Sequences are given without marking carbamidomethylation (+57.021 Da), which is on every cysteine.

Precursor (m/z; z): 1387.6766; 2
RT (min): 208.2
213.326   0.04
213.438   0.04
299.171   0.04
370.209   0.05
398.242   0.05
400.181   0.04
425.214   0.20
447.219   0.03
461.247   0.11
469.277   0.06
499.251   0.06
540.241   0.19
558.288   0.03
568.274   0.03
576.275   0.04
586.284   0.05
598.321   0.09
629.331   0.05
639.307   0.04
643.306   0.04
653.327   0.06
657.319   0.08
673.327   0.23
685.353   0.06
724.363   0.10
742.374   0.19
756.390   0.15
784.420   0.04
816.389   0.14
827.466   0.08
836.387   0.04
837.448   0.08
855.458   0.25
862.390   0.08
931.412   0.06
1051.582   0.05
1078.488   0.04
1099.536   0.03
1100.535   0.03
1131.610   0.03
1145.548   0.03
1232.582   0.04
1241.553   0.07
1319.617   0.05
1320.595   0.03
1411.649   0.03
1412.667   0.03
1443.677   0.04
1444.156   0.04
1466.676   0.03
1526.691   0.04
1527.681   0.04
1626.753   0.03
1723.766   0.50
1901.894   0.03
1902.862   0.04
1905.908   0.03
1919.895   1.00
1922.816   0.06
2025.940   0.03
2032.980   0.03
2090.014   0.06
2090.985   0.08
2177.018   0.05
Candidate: VVAGAAESGIPVPCFSSTLDYIN[Deamidated]SYR
ID confidence: almost certain, 99%
Other candidates: none found
PTMs: deamidation on N23; Molecular formula: C123H188N30O41S; Bonds covered: 16 of 25; Measured neutral mass: 2773.339 Da
Assigned peaks:
213.326   0.04 <none>
213.438   0.04 <none>
299.171   0.04 <internal VAGA>
370.209   0.05 <none>
398.242   0.05 <b5>
400.181   0.04 <none>
425.214   0.20 <y3>
447.219   0.03 <none>
461.247   0.11 <none>
469.277   0.06 <b6>
499.251   0.06 <none>
540.241   0.19 <y4>
558.288   0.03 <none>
568.274   0.03 <none>
576.275   0.04 <none>
586.284   0.05 <none>
598.321   0.09 <b7>
629.331   0.05 <none>
639.307   0.04 <none>
643.306   0.04 <none>
653.327   0.06 <y5>
657.319   0.08 <none>
673.327   0.23 <none>
685.353   0.06 <b8>
724.363   0.10 <b9-H2O>
742.374   0.19 <b9>
756.390   0.15 <none>
784.420   0.04 <none>
816.389   0.14 <y6>
827.466   0.08 <a10>
836.387   0.04 <none>
837.448   0.08 <b10-H2O>
855.458   0.25 <b10>
862.390   0.08 <y14++>
931.412   0.06 <y7>
1051.582   0.05 <b12>
1078.488   0.04 <none>
1099.536   0.03 <none>
1100.535   0.03 <none>
1131.610   0.03 <none>
1145.548   0.03 <y9>
1232.582   0.04 <y10>
1241.553   0.07 <none>
1319.617   0.05 <y11>
1320.595   0.03 <none>
1411.649   0.03 <none>
1412.667   0.03 <none>
1443.677   0.04 <none>
1444.156   0.04 <none>
1466.676   0.03 <y12>
1526.691   0.04 <none>
1527.681   0.04 <none>
1626.753   0.03 <none>
1723.766   0.50 <y14>
1901.894   0.03 <y16-H2O>
1902.862   0.04 <y16-NH3>
1905.908   0.03 <none>
1919.895   1.00 <y16>
1922.816   0.06 <none>
2025.940   0.03 <none>
2032.980   0.03 <y17>
2090.014   0.06 <y18>
2090.985   0.08 <none>
2177.018   0.05 <y19>

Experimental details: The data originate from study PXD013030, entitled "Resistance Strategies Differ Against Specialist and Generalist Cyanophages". Sample conditions: organism: Synechococcus; treatment: cyanophage infection. Protease for the digest: trypsin. Acquired on Q Exactive with HCD.